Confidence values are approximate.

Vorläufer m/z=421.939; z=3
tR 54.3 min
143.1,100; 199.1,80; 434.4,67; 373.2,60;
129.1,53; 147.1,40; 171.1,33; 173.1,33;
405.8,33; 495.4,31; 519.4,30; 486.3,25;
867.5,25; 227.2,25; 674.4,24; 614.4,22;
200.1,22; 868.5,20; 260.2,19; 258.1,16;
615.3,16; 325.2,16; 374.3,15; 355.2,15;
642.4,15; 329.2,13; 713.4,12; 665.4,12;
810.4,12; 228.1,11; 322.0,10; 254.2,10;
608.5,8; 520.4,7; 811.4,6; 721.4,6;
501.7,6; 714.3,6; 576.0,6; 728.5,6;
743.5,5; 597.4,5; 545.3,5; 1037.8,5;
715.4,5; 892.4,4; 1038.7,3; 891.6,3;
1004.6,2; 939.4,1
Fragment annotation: 147.1 -> y1 +K | 373.2 -> y3 +PE | 486.3 -> y4 +L | 614.4 -> y5 +K | 713.4 -> y6 +V | 810.4 -> y7 +P | 405.8 -> y7^2 | 867.5 -> y8 +G | 434.4 -> y8^2 | 1037.8 -> y10 +GL | 519.4 -> y10^2 | 576.0 -> y11^2 +L | 227.2 -> b2 +LL | 891.6 -> b9 | 129.1 -> y1-18 | 258.1 -> y2-18 | 355.2 -> y3-18 | 597.4 -> y5-17 | 199.1 -> a2 | 374.3 -> y3 iso1 | 714.3 -> y6 iso1 | 811.4 -> y7 iso1 | 1038.7 -> y10 iso1
First choice: LLGLGPVKLPEK
P(correct): 99%
PTMs: none | Elemental formula: C60H106N14O15 | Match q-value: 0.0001 | Residues whose order the peaks leave open: G3-L4, P10-E11

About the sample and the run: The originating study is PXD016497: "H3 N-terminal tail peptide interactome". This sample is of Xenopus laevis origin. Sample conditions: material: egg extract; extract: biotinylated H3.3 N-terminal tail peptide pull-down, streptavidin beads. Protein digestion was performed with trypsin. Data were collected with HCD fragmentation on Orbitrap Fusion. Fragments were measured at unit resolution, so match them within 0.5 m/z.